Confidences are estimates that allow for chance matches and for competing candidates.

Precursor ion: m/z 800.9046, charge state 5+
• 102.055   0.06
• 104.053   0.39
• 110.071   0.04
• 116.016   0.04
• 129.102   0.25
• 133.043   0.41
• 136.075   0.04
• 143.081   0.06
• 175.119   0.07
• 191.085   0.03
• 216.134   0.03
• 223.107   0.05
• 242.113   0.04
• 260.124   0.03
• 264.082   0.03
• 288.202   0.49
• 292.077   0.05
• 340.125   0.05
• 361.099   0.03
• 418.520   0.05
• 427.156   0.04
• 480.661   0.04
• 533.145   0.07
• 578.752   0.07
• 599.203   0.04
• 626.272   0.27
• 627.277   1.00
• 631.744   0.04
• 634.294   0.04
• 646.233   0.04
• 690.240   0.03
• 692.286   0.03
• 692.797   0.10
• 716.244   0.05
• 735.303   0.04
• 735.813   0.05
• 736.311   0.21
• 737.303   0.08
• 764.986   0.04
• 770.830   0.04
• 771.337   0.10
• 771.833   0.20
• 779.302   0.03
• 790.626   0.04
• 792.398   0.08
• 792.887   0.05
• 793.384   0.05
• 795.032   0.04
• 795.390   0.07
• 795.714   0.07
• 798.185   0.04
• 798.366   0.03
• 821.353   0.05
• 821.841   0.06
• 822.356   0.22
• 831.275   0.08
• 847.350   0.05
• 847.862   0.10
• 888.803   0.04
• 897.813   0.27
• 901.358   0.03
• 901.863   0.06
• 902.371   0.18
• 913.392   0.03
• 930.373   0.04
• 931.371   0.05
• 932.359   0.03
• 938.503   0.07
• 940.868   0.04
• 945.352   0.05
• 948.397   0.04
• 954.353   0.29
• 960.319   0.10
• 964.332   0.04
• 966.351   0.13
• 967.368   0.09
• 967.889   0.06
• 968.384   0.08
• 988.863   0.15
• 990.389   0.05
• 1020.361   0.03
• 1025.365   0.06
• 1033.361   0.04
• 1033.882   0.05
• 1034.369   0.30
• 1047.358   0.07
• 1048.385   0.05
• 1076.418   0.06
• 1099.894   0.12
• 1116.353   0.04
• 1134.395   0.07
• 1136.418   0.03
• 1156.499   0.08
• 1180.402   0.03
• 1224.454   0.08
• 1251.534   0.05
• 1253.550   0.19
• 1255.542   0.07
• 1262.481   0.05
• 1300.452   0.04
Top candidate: no confident match
Measured neutral mass: 3999.487 Da

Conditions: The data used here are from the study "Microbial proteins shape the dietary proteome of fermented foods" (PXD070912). Sample conditions: material: tempeh; extract: SDS lysate, S-Trap tryptic peptides. Proteolysis was carried out with trypsin. The instrument in this experiment was Orbitrap Exploris 480; ions were fragmented by HCD.